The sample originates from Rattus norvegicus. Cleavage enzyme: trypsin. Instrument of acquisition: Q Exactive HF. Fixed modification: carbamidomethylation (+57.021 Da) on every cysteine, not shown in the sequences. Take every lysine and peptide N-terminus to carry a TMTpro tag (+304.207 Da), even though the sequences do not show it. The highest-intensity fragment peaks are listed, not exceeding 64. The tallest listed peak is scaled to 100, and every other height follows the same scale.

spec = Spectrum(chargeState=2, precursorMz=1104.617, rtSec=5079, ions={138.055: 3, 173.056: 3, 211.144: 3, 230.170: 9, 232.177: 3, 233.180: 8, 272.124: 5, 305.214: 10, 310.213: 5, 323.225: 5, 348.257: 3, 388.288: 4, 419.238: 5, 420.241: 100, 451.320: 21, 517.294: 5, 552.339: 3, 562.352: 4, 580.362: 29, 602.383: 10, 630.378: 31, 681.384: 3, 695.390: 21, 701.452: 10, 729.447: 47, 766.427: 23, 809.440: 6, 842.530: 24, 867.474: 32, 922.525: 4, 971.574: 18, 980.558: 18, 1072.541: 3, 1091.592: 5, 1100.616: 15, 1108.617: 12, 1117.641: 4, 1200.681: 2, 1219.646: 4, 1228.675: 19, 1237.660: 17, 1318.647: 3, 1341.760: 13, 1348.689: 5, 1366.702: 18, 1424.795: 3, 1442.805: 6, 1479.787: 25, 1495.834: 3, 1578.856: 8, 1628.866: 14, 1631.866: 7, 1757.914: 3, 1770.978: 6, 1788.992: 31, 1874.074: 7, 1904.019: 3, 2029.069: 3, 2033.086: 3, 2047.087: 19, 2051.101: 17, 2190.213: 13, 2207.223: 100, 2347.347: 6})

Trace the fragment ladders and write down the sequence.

In neutral form, the 2+ precursor at m/z 1104.617 has a mass of 2207.219 Da.

Reading the y ions from the C-terminus, with water plus a proton (19.018) as the start:
y1 451.320: +432.302 = K(+304.21)
y2 580.362: +129.042 = E
y3 695.390: +115.028 = D
y4 766.427: +71.037 = A
y5 867.474: +101.047 = T
y6 980.558: +113.084 = L/I
y7 1108.617: +128.059 = Q
y8 1237.660: +129.043 = E
y9 1366.702: +129.042 = E
y10 1479.787: +113.085 = L/I
y11 1578.856: +99.069 = V
y13 1788.992: +210.136 = possibly L/I + P
End of the y ladder to MH+: 419.23 = D with the terminal +304.21

b ladder, read from the N-terminal end, beginning with a proton (1.007):
b1 420.241: +419.234 = D with the terminal +304.21
b2 517.294: +97.053 = P
b3 630.378: +113.084 = L/I
b4 729.447: +99.069 = V
b5 842.530: +113.083 = L/I
b6 971.574: +129.044 = E
b7 1100.616: +129.042 = E
b8 1228.675: +128.059 = Q
b9 1341.760: +113.085 = L/I
b10 1442.805: +101.045 = T
b 1628.866: +186.061 = possibly W, or A + D, or E + G
b 1757.914: +129.048 = E
The whole peptide (MH+ - H2O) lies 432.30 above the last b ion, matching K(+304.21)

Calculated mass 2207.218 Da; matched peptide DPLVLEEQLTADEK. The masses do not tell L from I, so that choice is not read from the ladders.

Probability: 99%
Peak assignments:
mz,ion
211.144,internal-PL
305.214,whole tag
310.213,internal-PLV
420.241,b1
451.320,y1
517.294,b2
552.339,internal-PLVLE
562.352,y2-18
580.362,y2
602.383,a3
630.378,b3
681.384,internal-PLVLEE
695.390,y3
701.452,a4
729.447,b4
766.427,y4
842.530,b5
867.474,y5
971.574,b6
980.558,y6
1091.592,y7-17
1100.616,b7
1108.617,y7
1200.681,a8
1219.646,y8-18
1228.675,b8
1237.660,y8
1341.760,b9
1348.689,y9-18
1366.702,y9
1424.795,b10-18
1442.805,b10
1479.787,y10
1495.834,b11-18
1578.856,y11
1628.866,b12
1757.914,b13
1770.978,y13-18
1788.992,y13